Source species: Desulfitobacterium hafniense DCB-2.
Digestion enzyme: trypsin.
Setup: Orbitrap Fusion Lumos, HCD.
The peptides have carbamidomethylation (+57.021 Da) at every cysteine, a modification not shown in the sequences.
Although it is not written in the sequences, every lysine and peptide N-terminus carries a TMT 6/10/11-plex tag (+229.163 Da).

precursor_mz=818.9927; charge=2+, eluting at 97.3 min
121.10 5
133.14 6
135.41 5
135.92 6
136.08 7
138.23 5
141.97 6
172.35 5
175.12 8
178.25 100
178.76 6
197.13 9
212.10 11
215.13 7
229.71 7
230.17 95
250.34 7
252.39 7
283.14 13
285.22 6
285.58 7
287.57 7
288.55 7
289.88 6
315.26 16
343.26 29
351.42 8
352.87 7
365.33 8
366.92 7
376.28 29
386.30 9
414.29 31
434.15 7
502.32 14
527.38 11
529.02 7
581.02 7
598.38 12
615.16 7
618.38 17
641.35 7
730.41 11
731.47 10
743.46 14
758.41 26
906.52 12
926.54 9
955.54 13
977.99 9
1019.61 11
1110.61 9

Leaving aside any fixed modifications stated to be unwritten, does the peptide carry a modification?
None.

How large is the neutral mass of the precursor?
1635.971 Da. Working: subtract the proton mass 1.00728 from the m/z, then multiply by 2.

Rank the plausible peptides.
LAISEYIQNK
Match probability: 99%

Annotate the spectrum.
376.28: y1 +K
618.38: y3 +QN
731.47: y4 +I
1110.61: y7 +SEY
343.26: b1 +L
414.29: b2 +A
527.38: b3 +I
743.46: b5 +SE
906.52: b6 +Y
1019.61: b7 +I
315.26: a1
386.30: a2
136.08: immonium Y
230.17: whole tag

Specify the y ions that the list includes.
y1, y3, y4 and y7.

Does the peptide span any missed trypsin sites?
No missed cleavages.

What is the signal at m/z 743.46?
The peak at m/z 743.46 belongs to b5, i.e. the first 5 residues (LAISE), charge 1+.

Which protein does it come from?
Coenzyme F420:L-glutamate ligase-like domain-containing protein (Dhaf_4913, B8G0H1), residues 336 to 345.